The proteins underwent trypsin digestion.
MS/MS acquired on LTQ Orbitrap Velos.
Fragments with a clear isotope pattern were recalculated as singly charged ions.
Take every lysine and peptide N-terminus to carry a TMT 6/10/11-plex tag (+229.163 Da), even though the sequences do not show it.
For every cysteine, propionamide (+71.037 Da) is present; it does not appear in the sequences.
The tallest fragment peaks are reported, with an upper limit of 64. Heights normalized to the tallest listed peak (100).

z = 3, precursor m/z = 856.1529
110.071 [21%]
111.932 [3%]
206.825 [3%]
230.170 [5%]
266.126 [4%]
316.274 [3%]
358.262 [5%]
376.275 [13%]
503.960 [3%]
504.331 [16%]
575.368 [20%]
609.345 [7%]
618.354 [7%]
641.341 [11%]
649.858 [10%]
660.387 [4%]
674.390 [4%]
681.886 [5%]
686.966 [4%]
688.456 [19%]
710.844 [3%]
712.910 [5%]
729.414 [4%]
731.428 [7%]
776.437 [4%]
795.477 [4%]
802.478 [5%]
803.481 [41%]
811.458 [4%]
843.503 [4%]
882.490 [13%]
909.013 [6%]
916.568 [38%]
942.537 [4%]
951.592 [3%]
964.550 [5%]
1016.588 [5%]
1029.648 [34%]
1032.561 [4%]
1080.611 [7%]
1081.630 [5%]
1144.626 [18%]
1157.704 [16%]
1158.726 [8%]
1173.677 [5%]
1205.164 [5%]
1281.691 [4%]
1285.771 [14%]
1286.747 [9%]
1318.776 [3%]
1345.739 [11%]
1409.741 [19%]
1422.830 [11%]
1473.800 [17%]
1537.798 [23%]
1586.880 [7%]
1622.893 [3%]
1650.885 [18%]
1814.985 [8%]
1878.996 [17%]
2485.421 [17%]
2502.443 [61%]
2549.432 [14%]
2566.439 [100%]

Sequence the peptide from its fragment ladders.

Converting the precursor at m/z 856.1529 (3+) to neutral mass gives 2565.437 Da.

In the y series, reading runs from the C-terminus and begins at water plus a proton (19.018):
y1 376.275: +357.257 = K(+229.16)
y2 504.331: +128.056 = Q
y3 575.368: +71.037 = A
y4 688.456: +113.088 = L/I
y5 803.481: +115.025 = D
y6 916.568: +113.087 = L/I
y7 1029.648: +113.080 = L/I
y8 1157.704: +128.056 = Q
y9 1285.771: +128.067 = Q
y10 1422.830: +137.059 = H
MH+ - last y ion: 1143.61 = residues left unassigned

b series (read from the N-terminus; start 1.007, a proton):
b 660.387: +659.380 = residues left unassigned
b 731.428: +71.041 = A
b 802.478: +71.050 = A
b 1144.626: +342.148 = residues left unassigned
b 1281.691: +137.065 = H
b 1409.741: +128.050 = Q
b 1537.798: +128.057 = Q
b 1650.885: +113.087 = L/I
b 1878.996: +228.111 = a mass that would fit D + L/I, or E + V, or M + P

From these steps alone: [659.380 Da]AA[342.148 Da]HQQLLDLAQK. Leu and Ile weigh the same, so both are written L.

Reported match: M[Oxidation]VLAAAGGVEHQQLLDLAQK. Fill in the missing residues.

659.380 = [TMT6plex]-M[Oxidation]VLA (calculated 659.388)
342.148 = GGVE (calculated 342.154)
The whole peptide comes to 2565.435 Da, against 2565.437 measured.

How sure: firm
Matched peaks: 2566.439 (precursor), 803.481 (y5), 916.568 (y6), 1029.648 (y7), 1537.798 (b13), 110.071 (immonium H), 575.368 (y3), 688.456 (y4), 1409.741 (b12), 1650.885 (b14), 1144.626 (b10), 1473.800 (b13-CH4SO), 1878.996 (b16), 1157.704 (y8), 504.331 (y2), 1285.771 (y9), 882.490 (b15++), 376.275 (y1), 1422.830 (y10), 1345.739 (b12-CH4SO), 641.341 (b11++), 1814.985 (b16-CH4SO), 731.428 (b5), 1586.880 (b14-CH4SO), 230.170 (cleaved tag), 358.262 (y1-H2O), 802.478 (b6), 1281.691 (b11), 776.437 (y11++), 266.126 (int. HQ), 660.387 (b4), 1622.893 (a14)